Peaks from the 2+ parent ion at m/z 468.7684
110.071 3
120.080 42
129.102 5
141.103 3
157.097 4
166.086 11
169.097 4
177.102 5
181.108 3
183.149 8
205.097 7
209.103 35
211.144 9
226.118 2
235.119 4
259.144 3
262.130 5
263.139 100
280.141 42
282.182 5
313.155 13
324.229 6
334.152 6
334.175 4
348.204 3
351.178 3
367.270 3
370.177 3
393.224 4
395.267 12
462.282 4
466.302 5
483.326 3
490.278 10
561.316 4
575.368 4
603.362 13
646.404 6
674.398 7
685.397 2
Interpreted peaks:
ion	m/z
y2	263.139
immonium F	120.080
b3	280.141
b2	209.103
b6	603.362
internal-APIL	395.267
y1	166.086
b5	490.278
internal-PI	211.144
internal-PI-CO	183.149
b7	674.398
internal-PIL	324.229
a7	646.404
internal-API	282.182
b3-H2O	262.130
a5	462.282
a6	575.368
internal-AP	169.097
y3	334.175
a2	181.108
immonium H	110.071
internal-AP-CO	141.103
Proposed sequence: AHAPILAPF (0.99)
Precursor error: -0.7 ppm
Matched intensity: 81%
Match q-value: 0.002
Protein's organism: Caenorhabditis elegans
Order taken from the database: A1-H2, P4-I5

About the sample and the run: Derived from Caenorhabditis elegans. The sample: strain: syp-4::ha(ie29); gfp::cosa-1(meIs8); genotype: HA-tagged SYP-4, GFP-tagged COSA-1; material: meiotic nuclei from germline; time: young adult (48 hours after L1); medium: peptone-enriched nematode growth medium with E. coli OP50; treatment: bait: anti-HA antibody (SYP-4::HA); extract: anti-HA immunoprecipitation, in-gel digestion. For digestion, chymotrypsin was used.